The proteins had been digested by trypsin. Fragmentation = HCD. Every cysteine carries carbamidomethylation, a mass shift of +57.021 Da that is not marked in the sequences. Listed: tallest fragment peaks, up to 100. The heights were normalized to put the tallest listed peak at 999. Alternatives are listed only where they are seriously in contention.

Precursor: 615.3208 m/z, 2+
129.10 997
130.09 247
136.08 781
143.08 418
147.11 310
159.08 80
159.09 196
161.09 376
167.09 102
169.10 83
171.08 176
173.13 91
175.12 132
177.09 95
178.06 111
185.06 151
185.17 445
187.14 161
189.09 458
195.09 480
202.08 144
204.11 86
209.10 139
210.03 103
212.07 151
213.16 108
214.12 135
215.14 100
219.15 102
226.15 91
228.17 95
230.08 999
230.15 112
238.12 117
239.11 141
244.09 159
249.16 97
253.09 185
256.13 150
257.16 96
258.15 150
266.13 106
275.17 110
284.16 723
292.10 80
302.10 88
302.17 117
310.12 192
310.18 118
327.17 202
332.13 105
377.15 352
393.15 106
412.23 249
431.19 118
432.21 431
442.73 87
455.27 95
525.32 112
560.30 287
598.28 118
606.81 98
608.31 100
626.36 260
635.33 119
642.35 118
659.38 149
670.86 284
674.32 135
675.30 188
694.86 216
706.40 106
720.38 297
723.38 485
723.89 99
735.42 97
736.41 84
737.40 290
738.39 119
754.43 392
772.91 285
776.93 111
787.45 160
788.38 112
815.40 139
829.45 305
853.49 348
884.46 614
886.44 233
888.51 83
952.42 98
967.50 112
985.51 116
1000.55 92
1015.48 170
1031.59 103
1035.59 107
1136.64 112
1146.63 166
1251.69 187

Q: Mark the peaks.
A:
147.11 → y1
275.17 → y2
412.23 → y3
525.32 → y4
626.36 → y5
754.43 → y6
853.49 → y7
1000.55 → y8
230.08 → b2
377.15 → b3
129.10 → y1-H2O
130.09 → y1-NH3
257.16 → y2-H2O
258.15 → y2-NH3
736.41 → y6-H2O
737.40 → y6-NH3
212.07 → b2-H2O
202.08 → a2
606.81 → prec-NH3 2+

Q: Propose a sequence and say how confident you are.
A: DNFVQTLHQK (firm)